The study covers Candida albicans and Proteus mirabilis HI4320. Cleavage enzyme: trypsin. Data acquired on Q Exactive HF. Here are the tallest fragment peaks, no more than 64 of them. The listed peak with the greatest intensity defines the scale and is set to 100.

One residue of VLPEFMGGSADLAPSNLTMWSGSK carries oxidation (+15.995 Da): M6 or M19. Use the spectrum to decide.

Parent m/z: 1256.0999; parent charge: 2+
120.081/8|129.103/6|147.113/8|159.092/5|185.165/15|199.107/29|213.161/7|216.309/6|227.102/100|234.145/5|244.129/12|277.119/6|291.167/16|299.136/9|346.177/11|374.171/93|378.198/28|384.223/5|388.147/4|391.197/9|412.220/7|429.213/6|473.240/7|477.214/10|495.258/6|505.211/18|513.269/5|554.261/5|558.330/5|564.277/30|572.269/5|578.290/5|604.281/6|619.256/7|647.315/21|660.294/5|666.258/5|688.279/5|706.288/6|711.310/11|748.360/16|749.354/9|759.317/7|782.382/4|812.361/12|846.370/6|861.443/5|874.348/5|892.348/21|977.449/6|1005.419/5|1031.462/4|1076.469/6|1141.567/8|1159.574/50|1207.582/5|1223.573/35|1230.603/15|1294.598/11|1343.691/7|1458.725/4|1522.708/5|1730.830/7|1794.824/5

y6+ at 711.310, y7+ at 812.361 and y11+ at 1223.573: consistent with M19, not with M6. Site: M19. Peptide: VLPEFMGGSADLAPSNLTM[Oxidation]WSGSK.

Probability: 0.99
Fragment ions:
120.081: Imm-F
129.103: y1-H2O+
147.113: y1+
159.092: Imm-W
185.165: a2+
213.161: b2+
234.145: y2+
291.167: y3+
299.136: internal-PSN
374.171: internal-PEF
378.198: y4+
412.220: internal-PSNL
505.211: internal-PEFM
513.269: internal-PSNLT
564.277: y5+
619.256: internal-PEFMGG
647.315: y6-CH4SO+
711.310: y6+
748.360: y7-CH4SO+
812.361: y7+
861.443: y8-CH4SO+
1159.574: y11-CH4SO+
1223.573: y11+
1230.603: y12-CH4SO+
1294.598: y12+
1343.691: y13-CH4SO+
1458.725: y14-CH4SO+
1522.708: y14+
1730.830: y18-CH4SO+
1794.824: y18+